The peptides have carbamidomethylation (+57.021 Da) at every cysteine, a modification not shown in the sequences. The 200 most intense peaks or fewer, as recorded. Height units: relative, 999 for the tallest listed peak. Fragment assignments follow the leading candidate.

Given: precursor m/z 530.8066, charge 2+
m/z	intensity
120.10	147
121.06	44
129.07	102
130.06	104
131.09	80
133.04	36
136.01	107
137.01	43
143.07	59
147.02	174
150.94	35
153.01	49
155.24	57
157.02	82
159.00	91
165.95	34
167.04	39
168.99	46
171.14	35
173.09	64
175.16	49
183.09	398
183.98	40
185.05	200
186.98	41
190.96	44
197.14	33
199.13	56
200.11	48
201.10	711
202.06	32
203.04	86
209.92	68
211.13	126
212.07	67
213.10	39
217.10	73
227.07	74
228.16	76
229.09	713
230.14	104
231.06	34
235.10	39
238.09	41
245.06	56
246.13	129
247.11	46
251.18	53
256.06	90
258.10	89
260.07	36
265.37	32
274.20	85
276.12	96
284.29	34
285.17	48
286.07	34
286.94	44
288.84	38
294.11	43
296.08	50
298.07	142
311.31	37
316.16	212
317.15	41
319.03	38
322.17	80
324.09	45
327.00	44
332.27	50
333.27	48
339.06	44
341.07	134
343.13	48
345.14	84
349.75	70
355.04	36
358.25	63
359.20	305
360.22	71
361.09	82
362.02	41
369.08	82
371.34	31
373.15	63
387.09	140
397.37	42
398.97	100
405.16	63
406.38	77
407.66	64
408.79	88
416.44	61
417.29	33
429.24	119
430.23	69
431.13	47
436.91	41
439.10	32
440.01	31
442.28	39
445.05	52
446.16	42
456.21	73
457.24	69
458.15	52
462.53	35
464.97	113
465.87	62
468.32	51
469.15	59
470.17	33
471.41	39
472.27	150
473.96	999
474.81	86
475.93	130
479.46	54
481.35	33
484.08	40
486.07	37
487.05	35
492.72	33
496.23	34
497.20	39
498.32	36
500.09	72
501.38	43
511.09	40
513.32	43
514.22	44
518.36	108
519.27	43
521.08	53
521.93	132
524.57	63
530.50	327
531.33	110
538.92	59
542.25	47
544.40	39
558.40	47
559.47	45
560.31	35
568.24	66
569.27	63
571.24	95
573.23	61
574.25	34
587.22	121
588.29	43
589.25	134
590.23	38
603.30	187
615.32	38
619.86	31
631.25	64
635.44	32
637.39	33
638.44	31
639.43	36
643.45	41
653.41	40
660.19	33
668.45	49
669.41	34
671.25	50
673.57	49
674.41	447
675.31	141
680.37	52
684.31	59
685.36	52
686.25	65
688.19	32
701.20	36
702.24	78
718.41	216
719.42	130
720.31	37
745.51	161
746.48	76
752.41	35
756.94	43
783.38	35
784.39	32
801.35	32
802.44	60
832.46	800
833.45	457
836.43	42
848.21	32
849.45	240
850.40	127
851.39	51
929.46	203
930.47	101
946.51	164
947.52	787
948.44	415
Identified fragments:
- 147.02: y1
- 246.13: y2
- 359.20: y3
- 472.27: y4
- 603.30: y5
- 674.41: y6
- 745.51: y7
- 832.46: y8
- 947.52: y9
- 229.09: b2
- 316.16: b3
- 387.09: b4
- 589.25: b6
- 129.07: y1-H2O
- 130.06: y1-NH3
- 929.46: y9-H2O
- 211.13: b2-H2O
- 298.07: b3-H2O
- 369.08: b4-H2O
- 571.24: b6-H2O
- 684.31: b7-H2O
- 201.10: a2
- 521.93: precursor-H2O 2+
- 360.22: y3 13C
- 590.23: b6 13C
- 675.31: y6 13C
- 746.48: y7 13C
- 833.45: y8 13C
- 948.44: y9 13C
Matches:
1) IDSAAMILVK | 0.99
Modifications: none; Theoretical neutral mass: 1059.5998 Da; From protein: 3-isopropylmalate dehydrogenase (LEU2, P04173); Taxon: Saccharomyces cerevisiae; Specificity: one end was not made by the enzyme; Stretches of unproven order: none

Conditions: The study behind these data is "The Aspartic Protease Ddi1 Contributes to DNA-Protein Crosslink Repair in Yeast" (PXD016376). The sample under study is from Saccharomyces cerevisiae. The sample: material: chromatin fraction. Cleaved with trypsin. MS/MS on Orbitrap Fusion, fragmentation by HCD. Fragment tolerance: 0.5 m/z.